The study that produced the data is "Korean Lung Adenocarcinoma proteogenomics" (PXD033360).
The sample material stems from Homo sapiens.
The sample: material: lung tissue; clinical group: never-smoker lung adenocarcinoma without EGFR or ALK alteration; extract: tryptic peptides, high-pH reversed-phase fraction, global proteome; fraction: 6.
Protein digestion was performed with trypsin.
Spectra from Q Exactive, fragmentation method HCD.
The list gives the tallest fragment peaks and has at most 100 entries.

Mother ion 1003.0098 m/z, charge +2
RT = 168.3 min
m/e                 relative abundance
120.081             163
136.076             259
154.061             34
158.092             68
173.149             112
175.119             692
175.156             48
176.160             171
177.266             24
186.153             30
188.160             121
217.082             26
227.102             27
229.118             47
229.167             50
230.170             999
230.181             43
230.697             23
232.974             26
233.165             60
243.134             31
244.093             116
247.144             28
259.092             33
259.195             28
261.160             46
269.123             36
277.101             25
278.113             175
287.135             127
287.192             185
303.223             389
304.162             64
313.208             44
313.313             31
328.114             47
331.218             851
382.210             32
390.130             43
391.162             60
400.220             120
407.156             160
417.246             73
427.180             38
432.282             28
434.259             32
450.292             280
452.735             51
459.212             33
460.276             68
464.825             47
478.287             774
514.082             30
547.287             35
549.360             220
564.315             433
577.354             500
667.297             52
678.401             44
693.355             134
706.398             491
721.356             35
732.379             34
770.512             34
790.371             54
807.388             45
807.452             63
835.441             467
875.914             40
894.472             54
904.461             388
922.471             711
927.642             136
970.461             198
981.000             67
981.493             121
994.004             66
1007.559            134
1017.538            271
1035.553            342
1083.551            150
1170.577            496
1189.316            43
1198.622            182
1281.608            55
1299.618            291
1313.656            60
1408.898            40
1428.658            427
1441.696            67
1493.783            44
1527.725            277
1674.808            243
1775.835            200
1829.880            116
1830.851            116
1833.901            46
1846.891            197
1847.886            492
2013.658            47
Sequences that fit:
- [+229.1629]-TFVEESIYNEFLER	99%
Mods: a TMT 6/10/11-plex tag on the N-terminus
Chemical formula: C89[13C]4H138N19[15N]O29
Error: +0.4 ppm
Cleavages seen: 13 of 13
Order taken from the database: none
Fragment matches:
* 230.170 = whole tag
* 331.218 = b1
* 478.287 = b2
* 922.471 = b6
* 175.119 = y1
* 577.354 = b3
* 1170.577 = y9
* 706.398 = b4
* 835.441 = b5
* 564.315 = y4
* 1428.658 = y11
* 303.223 = a1
* 904.461 = b6-H2O
* 1035.553 = b7
* 1299.618 = y10
* 450.292 = a2
* 1527.725 = y12
* 1017.538 = b7-H2O
* 136.076 = imm. Y
* 1674.808 = y13
* 549.360 = a3
* 970.461 = y7
* 1198.622 = b8
* 278.113 = int YN
* 120.081 = imm. F
* 407.156 = int YNE
* 1083.551 = y8
* 693.355 = y5
* 1007.559 = a7
* 287.135 = y2-NH3
* 400.220 = y3-NH3
* 244.093 = int NE
* 417.246 = y3
* 460.276 = b2-H2O
* 158.092 = y1-NH3
* 1441.696 = b10
* 994.004 = p-H2O++
* 304.162 = y2
* 233.165 = int FL-CO
* 391.162 = int NEF
* 1281.608 = y10-H2O
* 894.472 = a6
* 790.371 = y6-NH3
* 229.118 = int VE
* 261.160 = int FL
* 678.401 = a4
* 547.287 = y4-NH3
* 259.092 = int EE
* 459.212 = int EESI
* 243.134 = int LE
* 247.144 = int FV
* 217.082 = int ES